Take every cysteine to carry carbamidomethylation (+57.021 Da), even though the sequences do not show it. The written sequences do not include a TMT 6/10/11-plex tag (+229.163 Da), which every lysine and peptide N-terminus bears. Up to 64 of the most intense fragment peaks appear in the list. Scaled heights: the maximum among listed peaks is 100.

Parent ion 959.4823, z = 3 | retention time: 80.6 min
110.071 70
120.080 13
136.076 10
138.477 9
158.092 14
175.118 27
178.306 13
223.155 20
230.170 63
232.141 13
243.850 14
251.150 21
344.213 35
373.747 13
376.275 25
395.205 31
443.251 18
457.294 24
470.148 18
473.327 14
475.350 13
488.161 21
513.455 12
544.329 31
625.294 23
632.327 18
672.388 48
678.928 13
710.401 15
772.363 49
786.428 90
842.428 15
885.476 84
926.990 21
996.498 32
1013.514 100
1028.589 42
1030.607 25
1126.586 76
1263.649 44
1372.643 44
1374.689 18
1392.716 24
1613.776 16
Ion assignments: y_1 +R 175.12, y_2 +G 232.14, y_3 +Y 395.21, y_5 +TE 625.29, y_6 +F 772.36, y_8 +QL 1013.51, y_9 +L 1126.59, y_10 +H 1263.65, y_10++ 632.33, b_1 +N 344.21, b_2 +L 457.29, b_3 +S 544.33, b_4 +Q 672.39, b_5 +N 786.43, b_10 1372.64, b_12 +LQ 1613.78, b_15++ +HLQ 996.50, y_1-NH3 158.09, y_11-NH3 1374.69, internal-HL-CO 223.16, internal-HL 251.15, internal-QEDD 488.16, immonium H 110.07, immonium F 120.08, immonium Y 136.08, intact tag 230.17
Plausible peptides: {"NLSQNVQEDDLQHLQLFTEYGR": "99%"}
Modifications: only the fixed ones | Theoretical neutral mass: 2875.4303 Da | Share of listed intensity explained: 71%

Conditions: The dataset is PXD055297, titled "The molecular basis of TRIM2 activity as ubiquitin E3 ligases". Species listed for the study: Homo sapiens and Mus musculus. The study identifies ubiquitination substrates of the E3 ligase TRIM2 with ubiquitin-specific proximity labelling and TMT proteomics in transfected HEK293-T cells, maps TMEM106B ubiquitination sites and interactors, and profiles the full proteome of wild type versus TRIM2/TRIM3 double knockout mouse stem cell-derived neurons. The sample: method: TMT isobaric labelling, high pH reversed-phase fractionation, nanoLC-MS/MS DDA; fraction: fraction 10. Digested with trypsin. Peptide fragmentation: HCD.